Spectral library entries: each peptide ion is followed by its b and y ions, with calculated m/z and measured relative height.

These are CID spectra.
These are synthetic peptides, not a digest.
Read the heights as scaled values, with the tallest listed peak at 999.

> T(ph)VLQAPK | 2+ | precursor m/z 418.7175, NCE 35
147.113 50 y1
244.166 360 y2
281.090 330 b2
315.203 370 y3
328.211 70 y6++
394.174 220 b3
443.261 280 y4
522.232 220 b4
556.345 999 y5
593.269 140 b5
655.414 210 y6
690.322 20 b6

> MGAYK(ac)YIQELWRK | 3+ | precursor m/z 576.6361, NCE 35
189.069 10 b2
260.106 30 b3
430.243 20 y6++
486.785 20 y7++
489.293 10 y3
568.317 70 y8++
653.369 100 y9++
734.901 200 y10++
756.339 10 b6
770.420 220 y11++
798.930 999 y12++

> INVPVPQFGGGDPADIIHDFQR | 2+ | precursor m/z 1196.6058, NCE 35
424.255 20 b4
450.246 60 y3
523.324 30 b5
565.273 50 y4
702.332 150 y5
749.358 10 y14++
815.416 130 y6
822.892 30 y15++
886.921 10 y16++
895.504 40 b8
928.500 250 y7
935.448 789 y17++
952.525 40 b9
971.987 20 b19++
1009.547 30 b10
1033.508 529 y19++
1043.527 70 y8
1045.521 10 b20++
1066.568 30 b11
1083.042 160 y20++
1109.550 10 b21++
1114.564 30 y9
1181.595 160 b12
1211.617 999 y10
1278.648 10 b13
1326.644 30 y11
1349.685 20 b14
1383.665 40 y12
1440.687 60 y13
1464.712 50 b15
1497.708 140 y14
1577.796 30 b16
1644.776 80 y15
1690.880 60 b17
1772.835 10 y16
1827.939 40 b18
1869.888 260 y17
1942.966 40 b19

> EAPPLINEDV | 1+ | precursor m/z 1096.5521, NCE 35
621.361 60 b6
735.404 20 b7
799.420 20 y7
864.446 40 b8
896.472 999 y8
979.473 30 b9

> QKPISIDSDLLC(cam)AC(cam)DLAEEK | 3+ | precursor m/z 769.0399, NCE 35
257.161 23 b2
276.155 81 y2
295.163 12 y5++
352.677 35 y6++
354.214 35 b3
391.724 23 b7++
405.198 197 y3
432.692 58 y7++
435.240 35 b8++
467.298 46 b4
468.211 105 y8++
476.235 256 y4
492.753 58 b9++
548.226 395 y9++
549.295 151 b10++
554.330 81 b5
589.319 139 y5
604.768 267 y10++
605.838 232 b11++
661.310 209 y11++
667.414 151 b6
685.853 151 b12++
704.346 383 y6
718.823 81 y12++
721.371 302 b13++
762.339 23 y13++
782.441 81 b7
801.387 93 b14++
819.853 70 y14++
858.900 174 b15++
864.377 581 y7
869.473 128 b8
876.395 58 y15++
915.442 290 b16++
919.911 81 y16++
935.414 569 y8
950.961 290 b17++
976.453 23 y17++
984.500 151 b9
1015.482 453 b18++
1024.979 197 y18++
1080.003 302 b19++
1089.027 23 y19++
1095.445 999 y9
1097.584 337 b10
1208.529 232 y10
1210.668 151 b11
1321.613 23 y11
1370.698 12 b12

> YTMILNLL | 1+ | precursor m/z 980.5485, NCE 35
396.159 20 b3
472.313 50 y4
509.243 70 b4
585.397 60 y5
622.327 110 b5
716.438 50 y6
736.370 310 b6
849.454 999 b7

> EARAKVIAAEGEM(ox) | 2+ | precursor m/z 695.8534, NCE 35
295.096 40 y2
352.117 180 y3
428.225 40 b4
455.777 20 b9++
481.160 150 y4
520.298 140 b10++
548.809 150 b11++
552.197 230 y5
556.320 140 b5
595.814 110 y11++
613.330 549 b12++
623.234 400 y6
631.332 519 y12++
655.389 999 b6
736.318 120 y7
768.473 380 b7
835.387 30 y8
839.510 460 b8
910.547 539 b9
1034.519 30 y10
1039.589 609 b10
1096.611 100 b11
1225.654 150 b12

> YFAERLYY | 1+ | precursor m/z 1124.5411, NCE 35
382.176 70 b3
511.219 60 b4
614.330 450 y4
667.320 599 b5
743.372 50 y5
780.404 160 b6
814.409 80 y6
943.467 529 b7
961.478 999 y7

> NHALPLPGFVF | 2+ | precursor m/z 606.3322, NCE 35
252.109 10 b2
265.155 110 y2
323.146 60 b3
400.724 60 b8++
436.230 230 b4
469.245 10 y4
474.259 380 b9++
523.793 999 b10++
533.283 20 b5
549.311 20 y10++
566.297 679 y5
646.367 639 b6
679.381 10 y6
743.420 20 b7
776.434 190 y7
800.441 30 b8
889.518 20 y8
947.510 310 b9
1046.578 100 b10

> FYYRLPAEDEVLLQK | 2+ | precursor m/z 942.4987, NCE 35
275.171 60 y2
311.139 36 b2
388.255 253 y3
456.242 24 b7++
474.202 24 b3
501.340 313 y4
520.764 337 b8++
571.309 24 y10++
578.277 96 b9++
600.408 180 y5
630.303 301 b4
642.798 373 b10++
692.333 939 b11++
705.901 36 y12++
729.451 566 y6
743.388 470 b5
748.875 602 b12++
787.433 193 y13++
805.417 156 b13++
840.440 60 b6
844.477 229 y7
868.965 48 y14++
869.446 120 b14++
911.477 229 b7
973.520 48 y8
1040.520 409 b8
1044.557 60 y9
1141.610 530 y10
1155.547 999 b9
1254.694 229 y11
1284.589 590 b10
1383.658 855 b11
1410.795 24 y12
1496.742 987 b12
1573.858 12 y13
1609.826 975 b13
1737.885 325 b14